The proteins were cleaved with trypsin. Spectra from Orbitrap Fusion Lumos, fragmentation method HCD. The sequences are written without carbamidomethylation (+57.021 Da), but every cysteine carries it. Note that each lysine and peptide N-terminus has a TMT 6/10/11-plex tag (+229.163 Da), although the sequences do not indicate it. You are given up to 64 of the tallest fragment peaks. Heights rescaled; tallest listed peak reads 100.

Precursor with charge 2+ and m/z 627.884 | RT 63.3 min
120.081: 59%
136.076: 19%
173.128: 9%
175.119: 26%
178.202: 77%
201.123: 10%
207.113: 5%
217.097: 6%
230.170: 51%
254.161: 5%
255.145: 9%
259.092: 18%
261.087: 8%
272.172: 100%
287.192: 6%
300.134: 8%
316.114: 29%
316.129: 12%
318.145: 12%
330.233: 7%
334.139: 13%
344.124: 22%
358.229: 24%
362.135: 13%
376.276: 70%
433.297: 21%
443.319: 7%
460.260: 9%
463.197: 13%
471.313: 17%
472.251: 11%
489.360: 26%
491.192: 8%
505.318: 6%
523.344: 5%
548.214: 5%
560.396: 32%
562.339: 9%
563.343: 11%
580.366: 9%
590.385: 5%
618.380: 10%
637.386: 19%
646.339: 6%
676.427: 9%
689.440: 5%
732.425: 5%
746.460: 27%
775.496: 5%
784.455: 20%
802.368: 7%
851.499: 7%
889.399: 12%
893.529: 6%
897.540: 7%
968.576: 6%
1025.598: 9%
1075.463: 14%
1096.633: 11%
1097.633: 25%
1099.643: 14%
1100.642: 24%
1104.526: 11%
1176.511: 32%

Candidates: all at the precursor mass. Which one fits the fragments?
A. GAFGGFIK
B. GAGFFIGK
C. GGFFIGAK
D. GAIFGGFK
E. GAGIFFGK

D, i.e. GAIFGGFK. Counting the matched b and y ions gives 6 for A, 6 for B, 3 for C, 12 for D and 7 for E.

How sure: 99%
Peak identities:
- Imm-F, 120.081
- whole tag, 230.170
- b1, 287.192
- a2, 330.233
- b2, 358.229
- y1, 376.276
- a3, 443.319
- b3, 471.313
- y2, 523.344
- y3-NH3, 563.343
- y3, 580.366
- a4, 590.385
- b4, 618.380
- y4, 637.386
- b6, 732.425
- y5, 784.455
- y6, 897.540
- y7, 968.576